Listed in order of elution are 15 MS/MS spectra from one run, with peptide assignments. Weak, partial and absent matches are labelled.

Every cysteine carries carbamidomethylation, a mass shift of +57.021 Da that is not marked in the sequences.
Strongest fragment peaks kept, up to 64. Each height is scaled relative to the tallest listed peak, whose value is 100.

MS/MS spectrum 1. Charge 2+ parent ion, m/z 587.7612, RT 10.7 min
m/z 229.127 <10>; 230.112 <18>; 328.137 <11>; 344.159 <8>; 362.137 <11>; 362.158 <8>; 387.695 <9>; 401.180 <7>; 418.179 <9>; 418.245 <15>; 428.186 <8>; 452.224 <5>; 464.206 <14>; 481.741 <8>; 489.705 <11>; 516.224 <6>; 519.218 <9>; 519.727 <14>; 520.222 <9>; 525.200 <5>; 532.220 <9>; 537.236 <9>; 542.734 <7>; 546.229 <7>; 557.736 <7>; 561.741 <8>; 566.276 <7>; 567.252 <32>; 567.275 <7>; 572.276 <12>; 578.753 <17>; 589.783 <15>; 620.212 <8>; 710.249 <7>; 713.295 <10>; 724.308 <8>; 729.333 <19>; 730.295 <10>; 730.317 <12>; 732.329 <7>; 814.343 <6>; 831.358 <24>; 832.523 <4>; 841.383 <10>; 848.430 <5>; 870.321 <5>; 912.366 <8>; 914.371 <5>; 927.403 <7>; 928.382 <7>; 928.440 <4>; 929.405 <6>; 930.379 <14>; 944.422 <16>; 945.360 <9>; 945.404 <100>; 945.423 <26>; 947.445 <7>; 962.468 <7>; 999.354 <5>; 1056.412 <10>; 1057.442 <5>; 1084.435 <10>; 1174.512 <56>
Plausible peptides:
  TQNTYN[Deamidated]YNR, strong
  TQNTYNYN[Deamidated]R, very weak
The peaks do not settle the modification site.
Calculated monoisotopic mass: 1173.5051 Da
Precursor error: +2.4 ppm
Explained intensity: 42%
From protein: DUF3300 domain-containing protein (SAMN05444388_102334, A0A1M5J0N9)
Ion assignments, assuming the first: {"452.224": "y3", "567.252": "y4", "730.317": "y5", "831.358": "y6", "945.404": "y7", "537.236": "y8²⁺", "230.112": "b2", "344.159": "b3", "713.295": "y5-NH3", "814.343": "y6-NH3", "927.403": "y7-H2O", "928.382": "y7-NH3", "464.206": "y7-H2O²⁺", "578.753": "parent-H2O²⁺", "1174.512": "parent"}

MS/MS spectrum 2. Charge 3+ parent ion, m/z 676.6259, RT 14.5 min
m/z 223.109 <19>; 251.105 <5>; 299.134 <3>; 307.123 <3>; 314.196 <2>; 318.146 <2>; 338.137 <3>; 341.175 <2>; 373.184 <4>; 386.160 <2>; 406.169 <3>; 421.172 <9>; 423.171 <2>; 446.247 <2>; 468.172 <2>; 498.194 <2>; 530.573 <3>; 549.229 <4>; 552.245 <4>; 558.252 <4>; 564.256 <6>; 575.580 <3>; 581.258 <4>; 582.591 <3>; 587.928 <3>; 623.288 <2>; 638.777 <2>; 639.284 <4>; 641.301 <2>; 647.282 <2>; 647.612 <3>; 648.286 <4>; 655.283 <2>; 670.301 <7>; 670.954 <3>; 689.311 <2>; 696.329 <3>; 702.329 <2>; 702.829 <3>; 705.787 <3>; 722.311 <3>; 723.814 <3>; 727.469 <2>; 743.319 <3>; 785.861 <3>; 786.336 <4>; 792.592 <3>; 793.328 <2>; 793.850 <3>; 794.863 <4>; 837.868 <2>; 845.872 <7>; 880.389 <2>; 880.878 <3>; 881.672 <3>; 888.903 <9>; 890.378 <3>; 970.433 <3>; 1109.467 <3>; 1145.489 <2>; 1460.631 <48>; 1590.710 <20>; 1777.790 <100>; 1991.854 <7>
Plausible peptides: unassigned

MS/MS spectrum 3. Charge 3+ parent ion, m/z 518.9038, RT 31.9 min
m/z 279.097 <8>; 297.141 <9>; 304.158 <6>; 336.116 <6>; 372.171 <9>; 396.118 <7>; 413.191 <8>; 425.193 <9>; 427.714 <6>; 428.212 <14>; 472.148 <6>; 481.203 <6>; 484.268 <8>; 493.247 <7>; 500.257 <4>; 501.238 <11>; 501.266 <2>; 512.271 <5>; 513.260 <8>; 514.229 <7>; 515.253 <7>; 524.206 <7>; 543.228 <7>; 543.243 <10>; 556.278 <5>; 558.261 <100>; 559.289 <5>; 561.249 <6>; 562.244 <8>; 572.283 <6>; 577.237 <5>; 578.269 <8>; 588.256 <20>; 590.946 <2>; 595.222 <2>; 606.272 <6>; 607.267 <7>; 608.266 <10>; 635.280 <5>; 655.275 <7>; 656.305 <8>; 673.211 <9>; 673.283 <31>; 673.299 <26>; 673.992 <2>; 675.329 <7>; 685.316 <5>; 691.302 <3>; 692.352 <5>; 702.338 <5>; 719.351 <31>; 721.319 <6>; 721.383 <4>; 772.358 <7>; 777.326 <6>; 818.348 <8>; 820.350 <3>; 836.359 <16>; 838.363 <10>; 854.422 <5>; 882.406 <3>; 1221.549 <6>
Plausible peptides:
  FGHTYLYDGGT[Dehydrated]GER, moderate
  FGHTYLYDGGTGE[Dehydrated]R, very weak
The peaks do not settle the modification site.
From protein: DNA-directed RNA polymerase subunit beta (rpoB, A5FIJ3)
Ion assignments, assuming the first: {"304.158": "y2", "501.238": "y5", "558.261": "y6", "673.283": "y7", "836.359": "y8", "607.267": "y11²⁺", "606.272": "b5", "719.351": "b6", "882.406": "b7", "655.275": "y7-H2O", "818.348": "y8-H2O", "425.193": "b4-H2O", "588.256": "b5-H2O", "578.269": "a5", "279.097": "YD internal", "336.116": "YDG internal"}

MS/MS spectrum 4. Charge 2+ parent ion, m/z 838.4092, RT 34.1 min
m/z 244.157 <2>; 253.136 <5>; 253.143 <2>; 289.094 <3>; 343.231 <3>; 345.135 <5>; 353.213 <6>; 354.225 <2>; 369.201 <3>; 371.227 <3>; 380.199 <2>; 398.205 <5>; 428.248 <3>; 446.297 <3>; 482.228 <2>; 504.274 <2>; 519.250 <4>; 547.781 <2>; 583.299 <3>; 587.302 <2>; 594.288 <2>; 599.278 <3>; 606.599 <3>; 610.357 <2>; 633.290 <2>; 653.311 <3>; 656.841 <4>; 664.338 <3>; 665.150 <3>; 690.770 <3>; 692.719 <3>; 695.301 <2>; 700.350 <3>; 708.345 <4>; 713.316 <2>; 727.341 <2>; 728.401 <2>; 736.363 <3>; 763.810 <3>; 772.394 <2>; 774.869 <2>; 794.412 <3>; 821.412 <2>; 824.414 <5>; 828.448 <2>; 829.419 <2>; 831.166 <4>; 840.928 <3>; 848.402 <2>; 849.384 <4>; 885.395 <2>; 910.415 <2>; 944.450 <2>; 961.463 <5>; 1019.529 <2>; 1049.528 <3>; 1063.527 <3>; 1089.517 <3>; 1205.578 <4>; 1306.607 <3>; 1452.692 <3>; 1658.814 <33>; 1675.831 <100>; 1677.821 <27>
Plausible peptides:
  AVTVTDQLNTNAN[Deamidated]GTR, weak
Ion assignments: {"519.250": "y5", "633.290": "y6", "848.402": "y8", "961.463": "y9", "1089.517": "y10", "653.311": "y12²⁺", "371.227": "b4", "587.302": "b6", "828.448": "b8", "944.450": "y9-NH3", "353.213": "b4-H2O", "343.231": "a4", "829.419": "parent-H2O²⁺"}

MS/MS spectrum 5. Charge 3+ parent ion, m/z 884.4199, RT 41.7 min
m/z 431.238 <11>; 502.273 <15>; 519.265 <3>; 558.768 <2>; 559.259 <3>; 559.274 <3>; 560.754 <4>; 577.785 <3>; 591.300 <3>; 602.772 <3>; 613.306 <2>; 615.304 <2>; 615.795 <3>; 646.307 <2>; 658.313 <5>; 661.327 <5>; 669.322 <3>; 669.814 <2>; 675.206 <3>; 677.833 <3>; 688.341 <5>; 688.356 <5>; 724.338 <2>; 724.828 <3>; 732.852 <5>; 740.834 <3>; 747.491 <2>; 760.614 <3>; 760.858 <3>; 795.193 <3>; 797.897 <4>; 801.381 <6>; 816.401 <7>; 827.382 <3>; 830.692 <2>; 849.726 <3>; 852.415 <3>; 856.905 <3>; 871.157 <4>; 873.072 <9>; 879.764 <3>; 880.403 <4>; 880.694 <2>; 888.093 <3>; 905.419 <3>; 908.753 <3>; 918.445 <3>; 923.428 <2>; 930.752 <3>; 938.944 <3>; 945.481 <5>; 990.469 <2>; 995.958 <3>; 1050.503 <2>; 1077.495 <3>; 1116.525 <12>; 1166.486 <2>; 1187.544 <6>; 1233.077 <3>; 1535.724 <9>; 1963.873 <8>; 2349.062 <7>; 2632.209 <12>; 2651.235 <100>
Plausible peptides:
  FKQDAANFQSQAQAN[Deamidated]GQQWAQQR, moderate
  FKQDAANFQSQAQANGQ[Deamidated]QWAQQR, very weak
The peaks do not settle the modification site.
From protein: Periplasmic chaperone for outer membrane proteins Skp (SAMN05444388_108179, A0A1M5RKK8)
Ion assignments, assuming the first: {"431.238": "y3", "502.273": "y4", "688.356": "y5", "816.401": "y6", "1116.525": "y9", "558.768": "y9²⁺", "1187.544": "y10", "658.313": "y11²⁺", "801.381": "y14²⁺", "938.944": "y16²⁺", "995.958": "y17²⁺", "519.265": "b4", "661.327": "b6", "1050.503": "b9", "732.852": "b13²⁺", "1535.724": "b14", "1963.873": "b18", "2349.062": "b21", "856.905": "y15-NH3²⁺", "905.419": "b8-NH3", "560.754": "b10-NH3²⁺", "724.338": "b13-NH3²⁺", "2651.235": "parent", "559.274": "y9²⁺+i"}

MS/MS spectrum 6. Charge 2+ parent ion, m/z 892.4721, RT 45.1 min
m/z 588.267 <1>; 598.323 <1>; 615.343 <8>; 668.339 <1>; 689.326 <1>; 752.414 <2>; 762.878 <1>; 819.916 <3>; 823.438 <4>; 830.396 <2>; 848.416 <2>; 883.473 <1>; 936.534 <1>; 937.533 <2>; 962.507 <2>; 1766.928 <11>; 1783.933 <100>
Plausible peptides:
  ETGGKDFIIAHPSANVK, strong
Calculated monoisotopic mass: 1782.9264 Da
Precursor error: +1.8 ppm
Explained intensity: 86%
Ion assignments: {"615.343": "y6", "752.414": "y7", "823.438": "y8", "936.534": "y9", "588.267": "b6", "848.416": "b8", "598.323": "y6-NH3", "830.396": "b8-H2O", "668.339": "b13-H2O²⁺", "883.473": "parent-H2O²⁺", "1783.933": "parent"}

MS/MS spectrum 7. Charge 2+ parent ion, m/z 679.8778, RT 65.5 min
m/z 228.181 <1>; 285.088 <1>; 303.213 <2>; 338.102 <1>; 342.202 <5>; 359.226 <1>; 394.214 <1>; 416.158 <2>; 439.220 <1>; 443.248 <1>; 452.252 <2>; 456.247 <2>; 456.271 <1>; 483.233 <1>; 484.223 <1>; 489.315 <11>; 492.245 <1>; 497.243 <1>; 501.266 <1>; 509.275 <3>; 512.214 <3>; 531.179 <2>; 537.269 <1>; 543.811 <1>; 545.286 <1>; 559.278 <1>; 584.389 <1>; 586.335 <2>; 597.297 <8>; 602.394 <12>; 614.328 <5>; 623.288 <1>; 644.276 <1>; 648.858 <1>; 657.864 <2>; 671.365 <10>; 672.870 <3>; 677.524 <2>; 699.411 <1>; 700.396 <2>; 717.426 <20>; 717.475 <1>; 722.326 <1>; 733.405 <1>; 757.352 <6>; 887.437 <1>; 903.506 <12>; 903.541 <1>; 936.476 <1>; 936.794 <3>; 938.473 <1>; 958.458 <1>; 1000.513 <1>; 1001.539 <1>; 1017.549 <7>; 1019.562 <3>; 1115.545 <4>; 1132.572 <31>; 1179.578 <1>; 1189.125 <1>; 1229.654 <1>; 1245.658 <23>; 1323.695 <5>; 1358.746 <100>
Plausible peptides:
  ILDNWDLSVKR, very strong
Calculated monoisotopic mass: 1357.7354 Da
Precursor error: +4.2 ppm
Explained intensity: 80%
Ion assignments: {"303.213": "y2", "489.315": "y4", "602.394": "y5", "717.426": "y6", "903.506": "y7", "452.252": "y7²⁺", "1017.549": "y8", "509.275": "y8²⁺", "1132.572": "y9", "1245.658": "y10", "342.202": "b3", "456.247": "b4", "757.352": "b6", "584.389": "y5-H2O", "699.411": "y6-H2O", "700.396": "y6-NH3", "443.248": "y7-H2O²⁺", "1000.513": "y8-NH3", "1115.545": "y9-NH3", "614.328": "y10-H2O²⁺", "439.220": "b4-NH3", "671.365": "parent-NH3²⁺", "1358.746": "parent", "416.158": "DNW internal", "531.179": "DNWD internal"}

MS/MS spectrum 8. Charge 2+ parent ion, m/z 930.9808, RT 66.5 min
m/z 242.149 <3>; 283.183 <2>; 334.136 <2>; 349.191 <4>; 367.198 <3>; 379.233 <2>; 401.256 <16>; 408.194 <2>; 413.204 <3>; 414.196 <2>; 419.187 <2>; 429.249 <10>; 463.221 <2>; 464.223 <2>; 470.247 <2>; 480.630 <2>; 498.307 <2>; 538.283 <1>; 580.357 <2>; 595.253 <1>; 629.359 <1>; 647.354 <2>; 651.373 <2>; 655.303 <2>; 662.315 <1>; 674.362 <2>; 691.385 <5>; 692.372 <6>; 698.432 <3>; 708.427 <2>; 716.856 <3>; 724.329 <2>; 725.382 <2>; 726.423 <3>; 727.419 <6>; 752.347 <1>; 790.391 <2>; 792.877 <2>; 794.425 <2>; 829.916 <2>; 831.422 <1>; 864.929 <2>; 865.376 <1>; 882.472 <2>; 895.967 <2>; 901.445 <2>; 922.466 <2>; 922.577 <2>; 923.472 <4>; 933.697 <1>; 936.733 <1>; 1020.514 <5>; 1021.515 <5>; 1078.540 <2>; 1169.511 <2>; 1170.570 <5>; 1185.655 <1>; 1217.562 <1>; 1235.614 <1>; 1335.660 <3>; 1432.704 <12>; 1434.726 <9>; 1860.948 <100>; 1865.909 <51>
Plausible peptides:
  APLFPTVN[Deamidated]GSGQPINYGK, moderate
Ion assignments: {"367.198": "y3", "691.385": "y6", "1020.514": "y10", "1335.660": "y13", "1432.704": "y14", "716.856": "y14²⁺", "790.391": "y15²⁺", "429.249": "b4", "726.423": "b7", "1170.570": "b12", "674.362": "y6-NH3", "1217.562": "y12-NH3", "401.256": "a4", "922.466": "parent-NH3²⁺", "1860.948": "parent", "1021.515": "y10+i"}

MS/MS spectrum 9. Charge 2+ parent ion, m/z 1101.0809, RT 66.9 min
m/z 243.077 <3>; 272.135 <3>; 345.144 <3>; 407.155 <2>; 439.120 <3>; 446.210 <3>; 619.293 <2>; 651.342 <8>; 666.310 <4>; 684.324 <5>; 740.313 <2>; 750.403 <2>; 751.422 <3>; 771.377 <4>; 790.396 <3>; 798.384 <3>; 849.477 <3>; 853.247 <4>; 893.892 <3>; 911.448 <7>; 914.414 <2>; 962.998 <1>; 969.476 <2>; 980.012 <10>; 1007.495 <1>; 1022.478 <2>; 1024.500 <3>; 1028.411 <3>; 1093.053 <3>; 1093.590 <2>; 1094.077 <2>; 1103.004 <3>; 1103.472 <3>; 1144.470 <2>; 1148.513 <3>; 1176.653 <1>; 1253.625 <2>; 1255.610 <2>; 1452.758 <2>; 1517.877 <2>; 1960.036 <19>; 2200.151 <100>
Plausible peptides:
  LQ[Deamidated]PESQNLNEVVVVGYGVQK, moderate
Ion assignments: {"651.342": "y6", "750.403": "y7", "849.477": "y8", "1176.653": "y11", "980.012": "y18²⁺", "684.324": "b6", "911.448": "b8", "1253.625": "b11", "666.310": "b6-H2O", "1007.495": "b9-H2O"}

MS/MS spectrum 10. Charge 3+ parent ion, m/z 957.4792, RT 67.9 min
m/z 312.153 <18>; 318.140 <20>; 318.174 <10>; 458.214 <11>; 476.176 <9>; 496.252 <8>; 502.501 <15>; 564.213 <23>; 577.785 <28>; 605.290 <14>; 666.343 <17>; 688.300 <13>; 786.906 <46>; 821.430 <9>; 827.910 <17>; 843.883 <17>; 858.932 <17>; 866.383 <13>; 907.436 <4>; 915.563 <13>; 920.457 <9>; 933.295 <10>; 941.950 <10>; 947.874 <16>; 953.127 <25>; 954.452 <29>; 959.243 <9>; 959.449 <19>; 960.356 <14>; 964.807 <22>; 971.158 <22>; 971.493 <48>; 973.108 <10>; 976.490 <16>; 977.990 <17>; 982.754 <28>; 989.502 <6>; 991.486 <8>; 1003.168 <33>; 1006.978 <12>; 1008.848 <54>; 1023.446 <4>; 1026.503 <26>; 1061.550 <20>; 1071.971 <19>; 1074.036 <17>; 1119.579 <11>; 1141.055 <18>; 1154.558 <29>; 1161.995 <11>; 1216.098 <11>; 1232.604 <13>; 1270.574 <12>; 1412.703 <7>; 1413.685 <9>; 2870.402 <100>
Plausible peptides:
  KFNLSNEIVANGGLN[Deamidated]GSYATITTADGNK, weak
  KFNLSNEIVAN[Deamidated]GGLNGSYATITTADGNK, very weak
The peaks do not settle the modification site.
Ion assignments, assuming the first: {"318.174": "y3", "605.290": "y6", "920.457": "y9", "496.252": "y10²⁺", "1154.558": "y11", "577.785": "y11²⁺", "1141.055": "y23²⁺", "786.906": "b15²⁺", "858.932": "b17²⁺", "1026.503": "b20²⁺", "954.452": "y20-NH3²⁺", "1232.604": "y25-NH3²⁺", "1074.036": "b21-H2O²⁺", "2870.402": "parent"}

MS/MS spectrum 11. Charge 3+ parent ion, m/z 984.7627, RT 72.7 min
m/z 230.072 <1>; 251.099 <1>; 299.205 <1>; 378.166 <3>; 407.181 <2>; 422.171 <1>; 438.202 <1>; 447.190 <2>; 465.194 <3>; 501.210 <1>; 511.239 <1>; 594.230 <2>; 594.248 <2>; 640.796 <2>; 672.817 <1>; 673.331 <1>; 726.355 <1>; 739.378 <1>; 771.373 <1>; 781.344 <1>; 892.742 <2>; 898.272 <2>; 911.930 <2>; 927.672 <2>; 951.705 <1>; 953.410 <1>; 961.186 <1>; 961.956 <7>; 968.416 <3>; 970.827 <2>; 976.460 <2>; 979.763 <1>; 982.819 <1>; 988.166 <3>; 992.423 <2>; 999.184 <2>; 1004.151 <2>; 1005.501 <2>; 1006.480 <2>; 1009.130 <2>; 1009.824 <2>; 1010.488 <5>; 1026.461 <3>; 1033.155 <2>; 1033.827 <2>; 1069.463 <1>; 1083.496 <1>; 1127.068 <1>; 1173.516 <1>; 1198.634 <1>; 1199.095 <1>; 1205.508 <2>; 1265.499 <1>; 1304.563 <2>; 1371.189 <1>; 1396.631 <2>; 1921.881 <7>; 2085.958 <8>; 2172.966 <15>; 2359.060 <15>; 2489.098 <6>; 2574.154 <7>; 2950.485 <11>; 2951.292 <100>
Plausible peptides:
  YDVSEWSYTAAGN[Deamidated]YKFNDNMASYVR, weak
  YDVSEWSYTAAGNYKFNDNMASYVR via the M+1 peak, very weak
Deamidation and a 13C precursor both add about 1 Da.
Ion assignments, assuming the first: {"726.355": "y6", "1069.463": "y9", "672.817": "y11²⁺", "961.956": "y17²⁺", "2085.958": "y18", "2172.966": "y19", "2359.060": "y20", "378.166": "b3", "465.194": "b4", "594.248": "b5", "953.410": "y17-NH3²⁺", "447.190": "b4-H2O", "251.099": "a2"}

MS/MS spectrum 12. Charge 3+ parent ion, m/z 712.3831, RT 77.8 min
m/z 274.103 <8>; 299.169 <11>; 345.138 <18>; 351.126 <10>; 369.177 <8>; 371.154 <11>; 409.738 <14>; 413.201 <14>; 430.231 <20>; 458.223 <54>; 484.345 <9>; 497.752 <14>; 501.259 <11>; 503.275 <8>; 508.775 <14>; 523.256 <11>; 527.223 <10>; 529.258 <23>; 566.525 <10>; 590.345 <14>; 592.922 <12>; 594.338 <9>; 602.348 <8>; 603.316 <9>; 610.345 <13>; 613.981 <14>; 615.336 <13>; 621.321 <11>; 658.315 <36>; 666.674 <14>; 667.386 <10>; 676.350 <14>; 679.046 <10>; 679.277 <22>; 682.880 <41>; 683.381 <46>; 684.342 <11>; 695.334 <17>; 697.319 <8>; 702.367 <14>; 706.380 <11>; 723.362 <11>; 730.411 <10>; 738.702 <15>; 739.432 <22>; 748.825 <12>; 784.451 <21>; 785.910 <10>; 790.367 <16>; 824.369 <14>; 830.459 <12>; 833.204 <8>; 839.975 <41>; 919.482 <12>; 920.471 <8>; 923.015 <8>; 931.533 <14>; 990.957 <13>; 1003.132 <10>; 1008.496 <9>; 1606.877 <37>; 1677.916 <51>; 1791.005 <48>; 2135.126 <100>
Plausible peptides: unidentified

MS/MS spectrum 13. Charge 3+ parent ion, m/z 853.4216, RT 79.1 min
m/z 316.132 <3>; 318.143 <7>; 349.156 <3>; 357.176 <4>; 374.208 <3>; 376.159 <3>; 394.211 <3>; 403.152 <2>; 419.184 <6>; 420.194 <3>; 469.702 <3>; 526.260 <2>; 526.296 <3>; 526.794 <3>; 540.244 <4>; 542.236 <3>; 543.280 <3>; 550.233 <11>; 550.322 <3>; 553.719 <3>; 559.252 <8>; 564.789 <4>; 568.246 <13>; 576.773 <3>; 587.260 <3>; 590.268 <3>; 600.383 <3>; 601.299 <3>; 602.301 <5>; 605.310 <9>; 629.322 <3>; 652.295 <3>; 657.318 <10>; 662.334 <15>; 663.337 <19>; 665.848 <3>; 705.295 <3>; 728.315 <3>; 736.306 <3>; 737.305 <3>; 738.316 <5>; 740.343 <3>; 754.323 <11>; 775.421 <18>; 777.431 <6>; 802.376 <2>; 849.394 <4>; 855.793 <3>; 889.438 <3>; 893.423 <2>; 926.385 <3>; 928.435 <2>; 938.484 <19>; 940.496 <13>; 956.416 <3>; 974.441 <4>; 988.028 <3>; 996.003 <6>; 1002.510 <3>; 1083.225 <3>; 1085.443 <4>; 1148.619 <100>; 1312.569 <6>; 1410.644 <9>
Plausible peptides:
  AYTTMWNSQIDVPLYIGSEEIK, strong
Calculated monoisotopic mass: 2557.2410 Da
Precursor error: +0.8 ppm
Explained intensity: 56%
From protein: L-glutamate gamma-semialdehyde dehydrogenase (SAMN05444388_101152, A0A1M5FX64)
Ion assignments: {"605.310": "y5", "662.334": "y6", "775.421": "y7", "938.484": "y8", "526.296": "y9²⁺", "1148.619": "y10", "996.003": "y17²⁺", "568.246": "b5", "754.323": "b6", "1410.644": "b12", "318.143": "b3-H2O", "419.184": "b4-H2O", "550.233": "b5-H2O", "736.306": "b6-H2O", "357.176": "QID internal", "374.208": "PLY internal", "526.794": "y9²⁺+i"}

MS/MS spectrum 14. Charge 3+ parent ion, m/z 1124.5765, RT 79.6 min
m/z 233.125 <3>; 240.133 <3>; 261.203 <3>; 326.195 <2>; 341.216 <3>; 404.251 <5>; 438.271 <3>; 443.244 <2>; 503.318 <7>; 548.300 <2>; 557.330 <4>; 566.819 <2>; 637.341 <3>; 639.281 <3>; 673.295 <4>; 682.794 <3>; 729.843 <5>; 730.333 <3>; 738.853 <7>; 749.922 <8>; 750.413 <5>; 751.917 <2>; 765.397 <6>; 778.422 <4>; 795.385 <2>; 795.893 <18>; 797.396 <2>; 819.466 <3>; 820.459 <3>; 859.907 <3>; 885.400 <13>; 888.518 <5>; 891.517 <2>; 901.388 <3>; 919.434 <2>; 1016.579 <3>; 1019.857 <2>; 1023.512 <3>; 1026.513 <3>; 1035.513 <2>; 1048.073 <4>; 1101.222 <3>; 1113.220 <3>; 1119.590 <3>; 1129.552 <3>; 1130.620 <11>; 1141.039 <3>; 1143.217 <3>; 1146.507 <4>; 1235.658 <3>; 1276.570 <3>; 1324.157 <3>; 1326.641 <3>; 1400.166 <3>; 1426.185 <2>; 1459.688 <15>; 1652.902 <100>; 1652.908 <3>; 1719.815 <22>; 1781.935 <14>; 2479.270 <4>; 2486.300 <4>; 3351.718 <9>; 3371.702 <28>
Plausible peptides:
  VGIWQEGDPYMSILEPGPTGINQQGTVVGSIK via the M+1 peak, strong
Calculated monoisotopic mass: 3369.6915 Da
Explained intensity: 44%
From protein: SusC-like TonB-dependent receptor (Fjoh_3882, A5FD25)
Ion assignments: {"404.251": "y4", "503.318": "y5", "888.518": "y9", "1016.579": "y10", "1130.620": "y11", "749.922": "y15²⁺", "778.422": "y16²⁺", "1652.902": "y17", "1781.935": "y18", "1048.073": "y21²⁺", "2486.300": "y24", "885.400": "b8", "1276.570": "b11"}

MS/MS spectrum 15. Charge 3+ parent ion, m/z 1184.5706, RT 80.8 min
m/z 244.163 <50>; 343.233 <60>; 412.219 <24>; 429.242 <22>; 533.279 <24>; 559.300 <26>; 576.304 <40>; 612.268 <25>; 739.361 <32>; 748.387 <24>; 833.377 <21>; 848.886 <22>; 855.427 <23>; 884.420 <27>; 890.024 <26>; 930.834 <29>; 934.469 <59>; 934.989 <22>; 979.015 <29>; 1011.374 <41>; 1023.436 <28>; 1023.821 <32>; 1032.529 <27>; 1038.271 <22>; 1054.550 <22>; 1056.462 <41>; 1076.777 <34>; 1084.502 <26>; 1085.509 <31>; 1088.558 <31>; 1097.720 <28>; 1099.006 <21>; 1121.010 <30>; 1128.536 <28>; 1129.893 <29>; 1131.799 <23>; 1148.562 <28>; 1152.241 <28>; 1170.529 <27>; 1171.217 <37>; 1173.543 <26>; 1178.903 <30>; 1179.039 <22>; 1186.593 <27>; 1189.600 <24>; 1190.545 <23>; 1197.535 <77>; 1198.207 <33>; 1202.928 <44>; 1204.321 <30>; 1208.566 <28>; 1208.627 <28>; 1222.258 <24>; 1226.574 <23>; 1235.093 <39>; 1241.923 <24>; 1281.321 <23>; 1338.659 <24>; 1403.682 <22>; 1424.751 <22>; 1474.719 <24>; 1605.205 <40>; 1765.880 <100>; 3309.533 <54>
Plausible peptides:
  DLLSFYEYDGDNGPVVQGSALGGLNN[Deamidated]DPNWVPK, weak
  DLLSFYEYDGDNGPVVQGSALGGLN[Deamidated]NDPNWVPK, very weak
  DLLSFYEYDGDNGPVVQGSALGGLNNDPNWVPK via the M+1 peak, very weak
Ion assignments, assuming the first: {"244.163": "y2", "343.233": "y3", "855.427": "y7", "1084.502": "y9", "748.387": "y14²⁺", "884.420": "y17²⁺", "429.242": "b4", "576.304": "b5", "739.361": "b6", "1178.903": "parent-NH3³⁺", "1085.509": "y9+i"}

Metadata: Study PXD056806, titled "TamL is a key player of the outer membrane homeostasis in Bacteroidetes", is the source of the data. The biological source of the sample is Flavobacterium johnsoniae. Sample details: medium: CYE medium. Digestion was done with trypsin. These spectra were measured on timsTOF Pro.